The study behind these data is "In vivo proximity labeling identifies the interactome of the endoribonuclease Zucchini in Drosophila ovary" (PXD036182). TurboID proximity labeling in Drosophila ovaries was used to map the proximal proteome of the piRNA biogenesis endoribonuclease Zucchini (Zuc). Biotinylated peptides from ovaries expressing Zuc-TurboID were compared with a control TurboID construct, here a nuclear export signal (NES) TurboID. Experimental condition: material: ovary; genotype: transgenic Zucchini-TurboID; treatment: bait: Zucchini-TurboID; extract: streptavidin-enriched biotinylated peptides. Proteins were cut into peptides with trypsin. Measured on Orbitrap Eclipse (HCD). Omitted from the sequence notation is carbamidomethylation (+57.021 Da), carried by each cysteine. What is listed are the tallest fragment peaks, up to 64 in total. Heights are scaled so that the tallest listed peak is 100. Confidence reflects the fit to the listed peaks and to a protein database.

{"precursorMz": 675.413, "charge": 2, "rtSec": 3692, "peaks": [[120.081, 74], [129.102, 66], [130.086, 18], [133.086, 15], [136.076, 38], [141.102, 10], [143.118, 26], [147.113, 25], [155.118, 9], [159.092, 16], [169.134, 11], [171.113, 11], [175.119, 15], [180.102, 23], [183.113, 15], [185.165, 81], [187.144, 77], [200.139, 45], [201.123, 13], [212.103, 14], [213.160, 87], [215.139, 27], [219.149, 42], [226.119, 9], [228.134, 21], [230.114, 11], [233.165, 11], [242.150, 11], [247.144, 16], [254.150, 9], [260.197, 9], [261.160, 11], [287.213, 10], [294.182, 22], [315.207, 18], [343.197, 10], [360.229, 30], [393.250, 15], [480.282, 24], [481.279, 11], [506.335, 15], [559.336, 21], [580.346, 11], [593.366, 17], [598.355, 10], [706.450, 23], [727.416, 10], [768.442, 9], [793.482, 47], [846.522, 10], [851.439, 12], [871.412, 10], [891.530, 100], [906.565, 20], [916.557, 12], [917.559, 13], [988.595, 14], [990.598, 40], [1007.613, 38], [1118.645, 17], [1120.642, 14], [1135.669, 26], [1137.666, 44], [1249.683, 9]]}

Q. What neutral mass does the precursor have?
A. In daltons, 1348.811, from (m/z − 1.00728) × 2.

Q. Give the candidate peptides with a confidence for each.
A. VLFVGQTVLVFK [very high]

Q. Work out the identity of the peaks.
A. 120.081 (Imm-F), 129.102 (y1-H2O), 130.086 (y1-NH3), 147.113 (y1), 185.165 (a2), 213.160 (b2), 294.182 (y2), 360.229 (b3), 393.250 (y3), 506.335 (y4), 706.450 (y6), 727.416 (b7-H2O), 891.530 (y8), 990.598 (y9), 1120.642 (y10-NH3), 1137.666 (y10)
Likely co-fragmented peptide: TLQTISLLGYLK, 2+, precursor 675.41. Ions: 215.139 (b2), 260.197 (y2), 343.197 (b3), 480.282 (y4), 593.366 (y5), 793.482 (y7), 906.565 (y8), 1007.613 (y9), 1135.669 (y10)